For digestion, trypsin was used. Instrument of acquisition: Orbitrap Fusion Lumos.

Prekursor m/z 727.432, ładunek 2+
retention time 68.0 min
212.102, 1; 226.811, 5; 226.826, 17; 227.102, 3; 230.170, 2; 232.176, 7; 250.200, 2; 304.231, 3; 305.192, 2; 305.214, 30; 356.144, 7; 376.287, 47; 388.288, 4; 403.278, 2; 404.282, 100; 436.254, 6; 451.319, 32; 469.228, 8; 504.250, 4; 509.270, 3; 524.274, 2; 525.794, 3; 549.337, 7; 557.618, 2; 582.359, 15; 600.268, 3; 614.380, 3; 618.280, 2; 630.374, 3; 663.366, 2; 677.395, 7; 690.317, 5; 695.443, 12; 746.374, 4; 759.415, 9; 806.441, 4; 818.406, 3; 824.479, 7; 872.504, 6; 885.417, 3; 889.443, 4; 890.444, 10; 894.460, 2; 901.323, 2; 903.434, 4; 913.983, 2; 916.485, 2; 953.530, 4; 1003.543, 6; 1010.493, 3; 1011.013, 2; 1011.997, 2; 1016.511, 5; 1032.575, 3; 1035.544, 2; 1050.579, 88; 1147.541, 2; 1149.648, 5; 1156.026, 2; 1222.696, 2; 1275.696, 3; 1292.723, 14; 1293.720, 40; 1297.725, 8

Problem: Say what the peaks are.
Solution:
ion	m/z
y1 +K(+304.21)	451.319
y2 +M	582.359
y3 +L	695.443
y4 +E	824.479
y5 +E	953.530
y6 +P	1050.579
y6^2+	525.794
b1 +(+304.21)-V	404.282
b3 +PE	630.374
b4 +E	759.415
b5 +L	872.504
b6 +M	1003.543
y6-H2O	1032.575
a1	376.287
PE internal	227.102
PEE internal	356.144
PEEL internal	469.228
PEELM internal	600.268
cleaved tag	305.214

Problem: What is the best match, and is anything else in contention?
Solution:
#1 (+304.21)-VPEELMK(+304.21) | near certain, 98%
Further peaks fit a co-eluting peptide: (+304.21)-MIQEQTMLNVADNSGAR/3 at m/z 728.03, with y5 504.250, b2 549.337, b3 677.395, y7 690.317, b4 806.441, y10 1016.511, b6 1035.544